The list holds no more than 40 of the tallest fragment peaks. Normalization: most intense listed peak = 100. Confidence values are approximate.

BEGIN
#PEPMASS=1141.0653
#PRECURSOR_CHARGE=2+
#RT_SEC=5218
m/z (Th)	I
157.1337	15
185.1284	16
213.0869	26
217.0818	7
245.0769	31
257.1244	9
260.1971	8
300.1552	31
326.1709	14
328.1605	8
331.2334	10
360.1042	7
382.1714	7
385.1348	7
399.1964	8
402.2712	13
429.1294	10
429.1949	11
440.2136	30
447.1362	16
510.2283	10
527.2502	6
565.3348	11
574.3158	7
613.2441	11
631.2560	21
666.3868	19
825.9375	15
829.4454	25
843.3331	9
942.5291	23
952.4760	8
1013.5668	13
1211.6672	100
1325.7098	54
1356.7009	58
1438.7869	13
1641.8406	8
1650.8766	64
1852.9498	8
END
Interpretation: ALDEN(deam)SPDINPTALYTYAAIK
Assignment confidence: strong
Mods: deamidation on N5; Formula: C102H157N23O36; Theoretical neutral mass: 2280.1162 Da; Share of listed intensity explained: 80%; Cleavages seen: 15 of 20; From protein: Myo-inositol-1-phosphate synthase (MXAN_0452, Q1DF51); Organism: Myxococcus xanthus; Precursor neutral mass: 2280.116 Da
Ion assignments:
a(2): 157.1337
b(2): 185.1284
int PD: 213.0869
int DE-CO: 217.0818
int DE: 245.0769
y(2): 260.1971
b(3): 300.1552
int PDI: 326.1709
y(3): 331.2334
int DEN(deam): 360.1042
y(4): 402.2712
b(4): 429.1949
int PDIN: 440.2136
int DEN(deam)S: 447.1362
y(5): 565.3348
b(6)-H2O: 613.2441
b(6): 631.2560
y(6): 666.3868
y(15) 2+: 825.9375
y(7): 829.4454
b(8): 843.3331
y(8): 942.5291
y(9): 1013.5668
y(11): 1211.6672
y(12): 1325.7098
y(13): 1438.7869
y(15): 1650.8766

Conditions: The sample was prepared from Myxococcus xanthus DK 1622. Proteins were digested with trypsin. Mass spectrometer used: Q Exactive.